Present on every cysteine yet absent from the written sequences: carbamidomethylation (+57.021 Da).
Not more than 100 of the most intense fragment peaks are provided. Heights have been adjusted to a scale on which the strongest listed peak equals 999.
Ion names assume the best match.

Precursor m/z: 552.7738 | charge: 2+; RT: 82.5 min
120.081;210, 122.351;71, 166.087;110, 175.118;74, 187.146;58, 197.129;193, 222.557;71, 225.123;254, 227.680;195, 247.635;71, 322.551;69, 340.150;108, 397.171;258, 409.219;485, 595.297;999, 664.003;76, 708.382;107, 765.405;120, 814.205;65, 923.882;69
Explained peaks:
- y1 +R, 175.118
- y3 +SF, 409.219
- y4 +W, 595.297
- y5 +L, 708.382
- y6 +G, 765.405
- b2 +[Glu->pyro-Glu]-EL, 225.123
- b3 +D, 340.150
- b4 +G, 397.171
- a2, 197.129
- imm F, 120.081
Putative peptide: [Glu->pyro-Glu]-ELDGLWSFR, more likely than not

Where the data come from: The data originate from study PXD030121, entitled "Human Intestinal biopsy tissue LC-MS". The analysed material came from Homo sapiens. The sample: material: colon biopsy tissue; clinical group: severe ulcerative colitis; treatment: none (no infliximab history). The enzyme used for digestion was trypsin. Instrument: Orbitrap Exploris 480 (fragmentation by HCD).